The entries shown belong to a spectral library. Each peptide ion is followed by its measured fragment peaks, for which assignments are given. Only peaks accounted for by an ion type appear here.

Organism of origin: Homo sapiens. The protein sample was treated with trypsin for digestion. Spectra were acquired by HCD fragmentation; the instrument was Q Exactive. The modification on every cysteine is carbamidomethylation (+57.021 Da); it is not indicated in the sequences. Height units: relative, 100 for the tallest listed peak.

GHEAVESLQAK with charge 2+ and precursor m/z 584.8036
'110.072': 49 "immonium H"
'129.102': 100 "y(1)-H2O"
'130.086': 29 "y(1)-NH3"
'147.113': 42 "y(1)"
'167.093': 31 "a(2)"
'195.088': 85 "b(2)"
'201.123': 8 "y(2)-NH3"
'218.151': 13 "y(2)"
'306.118': 4 "b(3)-H2O"
'324.129': 34 "b(3)"
'328.197': 12 "y(3)-H2O"
'329.182': 12 "y(3)-NH3"
'346.208': 7 "y(3)"
'395.167': 13 "b(4)"
'494.236': 7 "b(5)"
'546.326': 12 "y(5)"
'575.802': 47 "precursor-H2O++"
'675.369': 9 "y(6)"
'710.310': 4 "b(7)"
'774.435': 11 "y(7)"
'845.473': 19 "y(8)"
'974.512': 22 "y(9)"
Reliability: almost certain, 99%

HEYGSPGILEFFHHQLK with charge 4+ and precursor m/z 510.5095
'110.072': 97 "immonium H"
'120.081': 100 "immonium F"
'127.086': 6 "internal-PG-CO"
'129.102': 51 "y(1)-H2O"
'130.086': 27 "y(1)-NH3"
'136.076': 80 "immonium Y"
'143.118': 42 "internal-GI-CO"
'147.113': 45 "y(1)"
'155.081': 35 "internal-PG"
'171.113': 7 "internal-GI"
'199.181': 27 "internal-IL-CO"
'215.139': 44 "internal-LE-CO"
'227.175': 10 "internal-IL"
'239.114': 10 "a(2)"
'242.189': 6 "y(2)-H2O"
'243.133': 52 "internal-LE"
'249.098': 11 "b(2)-H2O"
'260.196': 16 "y(2)"
'266.126': 21 "internal-HQ"
'267.109': 67 "b(2)"
'268.165': 24 "internal-PGI"
'284.197': 7 "internal-GIL"
'331.692': 7 "y(5)++"
'371.230': 6 "y(3)-NH3"
'388.252': 5 "y(3)"
'405.224': 9 "y(6)++"
'412.162': 23 "b(3)-H2O"
'430.169': 6 "b(3)"
'478.762': 8 "y(7)++"
'487.196': 19 "b(4)"
'489.269': 17 "y(12)+++"
'489.606': 18 "y(12)+++ isotope"
'525.318': 37 "y(4)"
'534.276': 6 "y(8)-H2O++"
'543.280': 9 "y(8)++"
'556.216': 44 "b(5)-H2O"
'574.224': 48 "b(5)"
'599.823': 24 "y(9)++"
'600.326': 28 "y(9)++ isotope"
'662.375': 17 "y(5)"
'684.879': 21 "y(11)++"
'728.301': 29 "b(7)"
'809.441': 8 "y(6)"
'956.509': 10 "y(7)"
'1067.546': 7 "y(8)-H2O"
Reliability: almost certain, 99%

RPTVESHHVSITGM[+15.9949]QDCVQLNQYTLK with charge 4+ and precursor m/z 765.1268
'110.071': 43 "immonium H"
'129.102': 37 "y(1)-H2O"
'130.086': 30 "y(1)-NH3"
'133.043': 46 "immonium C(cam)"
'136.076': 33 "immonium Y"
'147.113': 60 "y(1)"
'159.113': 37 "internal-VS-CO"
'187.107': 13 "internal-VS"
'205.064': 9 "internal-GM[+15.9949]"
'228.134': 18 "internal-VQ"
'243.108': 25 "internal-NQ"
'244.092': 27 "internal-QD"
'254.162': 12 "b(2)"
'260.197': 33 "y(2)"
'276.065': 12 "internal-DC"
'356.193': 13 "internal-QLN"
'361.244': 45 "y(3)"
'448.148': 9 "internal-GM[+15.9949]QD"
'467.913': 20 "b(13)+++"
'472.738': 61 "b(8)++"
'495.273': 25 "y(8)-H2O++"
'516.924': 25 "b(14)+++"
'522.272': 58 "b(9)++"
'524.308': 41 "y(4)"
'556.783': 43 "b(10)-H2O++"
'559.612': 15 "b(15)+++"
'565.789': 54 "b(10)++"
'583.320': 19 "b(5)"
'597.953': 50 "b(16)+++"
'613.328': 42 "b(11)-H2O++"
'622.335': 21 "b(11)++"
'635.344': 10 "y(5)-NH3"
'652.369': 19 "y(5)"
'663.849': 52 "b(12)-H2O++"
'670.352': 10 "b(6)"
'672.857': 24 "b(12)++"
'692.359': 41 "b(13)-H2O++"
'701.365': 88 "b(13)++"
'774.882': 83 "b(14)++"
'807.410': 61 "b(7)"
'838.911': 23 "b(15)++"
'879.492': 91 "y(7)"
'887.427': 9 "b(16)-H2O++"
'887.913': 9 "b(16)-NH3++"
'896.425': 60 "b(16)++"
'944.461': 28 "b(8)"
'976.441': 25 "b(17)++"
'989.547': 13 "y(8)-H2O"
'990.530': 53 "y(8)-NH3"
'1007.552': 100 "y(8)"
'1025.974': 16 "b(18)++"
'1043.540': 31 "b(9)"
'1090.004': 13 "b(19)++"
'1106.620': 38 "y(9)"
'1266.650': 18 "y(10)"
Reliability: almost certain, 99%